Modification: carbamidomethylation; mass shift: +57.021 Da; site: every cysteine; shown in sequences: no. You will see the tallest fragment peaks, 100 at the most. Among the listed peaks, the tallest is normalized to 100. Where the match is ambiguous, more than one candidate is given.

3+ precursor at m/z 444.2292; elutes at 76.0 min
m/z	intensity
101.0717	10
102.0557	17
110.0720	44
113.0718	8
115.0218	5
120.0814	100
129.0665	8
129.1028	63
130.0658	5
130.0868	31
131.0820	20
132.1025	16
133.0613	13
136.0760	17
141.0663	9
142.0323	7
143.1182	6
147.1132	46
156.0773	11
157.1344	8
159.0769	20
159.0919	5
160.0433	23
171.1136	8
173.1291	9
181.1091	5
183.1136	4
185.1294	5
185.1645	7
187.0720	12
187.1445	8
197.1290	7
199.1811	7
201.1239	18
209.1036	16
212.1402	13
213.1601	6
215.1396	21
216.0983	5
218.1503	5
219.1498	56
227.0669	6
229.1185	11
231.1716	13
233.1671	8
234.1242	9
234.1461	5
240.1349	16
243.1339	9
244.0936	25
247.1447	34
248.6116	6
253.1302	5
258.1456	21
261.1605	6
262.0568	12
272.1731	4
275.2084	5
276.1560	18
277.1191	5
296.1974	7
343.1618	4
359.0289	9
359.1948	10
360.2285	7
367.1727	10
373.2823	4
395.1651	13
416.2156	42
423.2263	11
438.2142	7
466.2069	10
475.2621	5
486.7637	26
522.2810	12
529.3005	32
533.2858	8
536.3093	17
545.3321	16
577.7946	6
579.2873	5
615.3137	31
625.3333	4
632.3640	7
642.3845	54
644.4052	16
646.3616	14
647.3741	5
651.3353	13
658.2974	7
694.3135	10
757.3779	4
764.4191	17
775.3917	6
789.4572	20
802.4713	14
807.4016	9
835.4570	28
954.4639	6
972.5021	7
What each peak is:
  120.0814 immonium F
  129.1028 y1-H2O
  147.1132 y1
  110.0720 immonium H
  615.3137 y11++
  130.0868 y1-NH3
  835.4570 y7
  486.7637 y8++
  258.1456 y2-H2O
  131.0820 a2
  159.0769 b2
  276.1560 y2
  764.4191 y6
  536.3093 y4
  102.0557 immonium E
  395.1651 internal GEAH
  651.3353 y5
  522.2810 y9++
  423.2263 y3
  141.0663 b2-H2O
  248.6116 b5++
  577.7946 y10-H2O++
Likeliest peptide: TGEAHALDLFEK
P(correct): 99%
Other candidates: none close
PTMs: none
Formula: C59H91N15O20
Calculated monoisotopic mass: 1329.6565 Da
Mass error: +7.0 ppm
Bonds covered: 11 of 11
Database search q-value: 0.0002
Organism: Nematostella vectensis
Observed mass: 1329.666 Da
Order not shown by the fragments: none

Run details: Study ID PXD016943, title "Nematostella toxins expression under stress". Sample: Nematostella vectensis. Sample details: material: whole polyps (3 females pooled); strain: North Carolina population; treatment: control (20 °C, normal conditions). The proteins underwent trypsin digestion. Fragmentation by HCD; spectra measured on Q Exactive.